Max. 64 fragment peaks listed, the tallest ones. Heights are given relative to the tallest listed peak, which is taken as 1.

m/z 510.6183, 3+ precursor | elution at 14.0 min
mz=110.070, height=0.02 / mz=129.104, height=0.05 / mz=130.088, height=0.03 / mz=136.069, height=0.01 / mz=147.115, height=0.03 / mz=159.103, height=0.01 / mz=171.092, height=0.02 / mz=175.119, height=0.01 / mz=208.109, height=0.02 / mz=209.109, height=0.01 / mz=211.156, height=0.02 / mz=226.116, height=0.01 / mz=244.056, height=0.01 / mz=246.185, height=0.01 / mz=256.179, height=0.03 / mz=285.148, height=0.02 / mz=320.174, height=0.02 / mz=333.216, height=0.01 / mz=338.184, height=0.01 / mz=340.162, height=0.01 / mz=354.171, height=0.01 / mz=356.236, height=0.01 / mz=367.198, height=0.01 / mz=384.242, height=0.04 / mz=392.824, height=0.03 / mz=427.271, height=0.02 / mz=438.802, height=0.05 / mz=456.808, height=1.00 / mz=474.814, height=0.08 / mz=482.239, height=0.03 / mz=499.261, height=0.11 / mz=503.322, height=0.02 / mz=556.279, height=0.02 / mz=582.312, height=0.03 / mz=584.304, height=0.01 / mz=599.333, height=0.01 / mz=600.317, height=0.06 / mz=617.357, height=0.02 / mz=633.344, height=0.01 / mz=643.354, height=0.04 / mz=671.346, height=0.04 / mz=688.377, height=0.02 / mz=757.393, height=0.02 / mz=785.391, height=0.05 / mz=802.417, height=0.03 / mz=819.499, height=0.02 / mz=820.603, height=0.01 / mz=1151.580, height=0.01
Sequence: RVQDTANKNGLSVK [near certain]
Formula: C63H112N22O22 | Theoretical neutral mass: 1528.8322 Da | Precursor mass error: +0.6 ppm | Intensity explained: 28% | Measured neutral mass: 1528.833 Da | Order not shown by the fragments: R1-V2, G10-L11
Peak identities: y(1)-H2O 129.104, y(1)-NH3 130.088, y(1) 147.115, y(2) 246.185, b(2) 256.179, y(3) 333.216, a(3) 356.236, b(3) 384.242, b(4)-NH3 482.239, b(4) 499.261, y(5) 503.322, b(5)-H2O 582.312, b(11)++ 599.333, b(5) 600.317, y(6) 617.357, a(6) 643.354, b(6) 671.346, b(7) 785.391

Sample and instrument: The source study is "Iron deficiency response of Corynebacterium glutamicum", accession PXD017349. The material is from Corynebacterium glutamicum ATCC 13032. Conditions of this sample: strain: ATCC 13032; genotype: wild type; material: cells; medium: glucose minimal medium; time: late exponential phase; treatment: regular iron; dose: 36 µM iron. Peptides were generated by digestion with trypsin. The instrument in this experiment was TripleTOF 6600.